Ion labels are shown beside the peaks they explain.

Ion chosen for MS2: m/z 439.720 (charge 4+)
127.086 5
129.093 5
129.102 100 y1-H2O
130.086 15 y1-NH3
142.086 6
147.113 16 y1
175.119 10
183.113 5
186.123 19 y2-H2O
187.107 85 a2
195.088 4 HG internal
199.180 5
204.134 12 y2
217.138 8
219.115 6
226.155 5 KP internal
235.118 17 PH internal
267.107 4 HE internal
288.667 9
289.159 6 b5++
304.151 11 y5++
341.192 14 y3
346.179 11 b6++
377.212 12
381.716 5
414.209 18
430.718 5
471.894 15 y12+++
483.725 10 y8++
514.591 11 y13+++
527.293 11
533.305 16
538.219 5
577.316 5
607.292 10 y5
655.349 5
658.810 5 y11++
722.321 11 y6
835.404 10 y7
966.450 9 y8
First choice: DVKPHNVMIDHEHGK
Posterior probability: 99%
Modifications: none
Formula: C75H118N24O23S
Calculated mass: 1754.8522 Da
Intensity explained: 74%
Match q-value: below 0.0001
Precursor neutral mass: 1754.851 Da
Residues the ladder does not order: D1-V2, H11-E12
Looks chimeric with: RQELQQGVTTR, charge 3, m/z 439.24; its peaks: y1 (175.119) | y3 (377.212) | b3 (414.209) | b4 (527.293) | y5 (533.305) | b5 (655.349)

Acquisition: The sample is from Trichoplax sp. H2. Recorded for this sample: material: whole animals. Proteolytic enzyme: trypsin. Mass spectrometer Q Exactive, fragmentation HCD.